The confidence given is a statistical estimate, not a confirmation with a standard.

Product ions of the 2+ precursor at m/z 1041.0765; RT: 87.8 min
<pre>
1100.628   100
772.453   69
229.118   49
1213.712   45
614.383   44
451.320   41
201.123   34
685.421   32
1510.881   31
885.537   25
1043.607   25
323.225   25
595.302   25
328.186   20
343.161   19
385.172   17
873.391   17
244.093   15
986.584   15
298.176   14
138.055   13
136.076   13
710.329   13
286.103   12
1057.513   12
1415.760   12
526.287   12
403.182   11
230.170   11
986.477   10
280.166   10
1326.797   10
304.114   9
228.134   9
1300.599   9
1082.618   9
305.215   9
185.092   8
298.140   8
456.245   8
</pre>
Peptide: DLVQDPSLLGGTISAYK[+304.2071] (very high)
Chemical formula: C87[13C]7H154N20[15N]2O30; Theoretical neutral mass: 2080.1377 Da; Error: +0.4 ppm; Backbone bonds with an ion: 14 of 16; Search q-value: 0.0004; Protein match: Gephyrin (Gphn, Q03555); Residues: 41-57
Peak identities:
<pre>
1100.628   100 [y8]
772.453   69 [y4]
229.118   49 [b2]
1213.712   45 [y9]
614.383   44 [y2]
451.320   41 [y1]
201.123   34 [a2]
685.421   32 [y3]
1510.881   31 [y12]
885.537   25 [y5]
1043.607   25 [y7]
323.225   25 [unknown]
595.302   25 [unknown]
328.186   20 [b3]
343.161   19 [internal-VQD]
385.172   17 [unknown]
873.391   17 [unknown]
244.093   15 [internal-QD]
986.584   15 [y6]
298.176   14 [internal-PSL]
138.055   13 [unknown]
136.076   13 [imm Y]
710.329   13 [unknown]
286.103   12 [unknown]
1057.513   12 [unknown]
1415.760   12 [unknown]
526.287   12 [unknown]
403.182   11 [unknown]
230.170   11 [unknown]
986.477   10 [unknown]
280.166   10 [internal-PSL-H2O]
1326.797   10 [y10]
304.114   9 [unknown]
228.134   9 [internal-VQ]
1300.599   9 [unknown]
1082.618   9 [y8-H2O]
305.215   9 [cleaved tag]
185.092   8 [internal-PS]
298.140   8 [unknown]
456.245   8 [b4]
</pre>

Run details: Species sampled: Rattus norvegicus. Sample details: material: hippocampus; time: young adult (8 weeks old at start); tmt mix: ethanol gavage and water gavage rats; fraction: 21. The digestion used trypsin. Spectrometer: Q Exactive HF.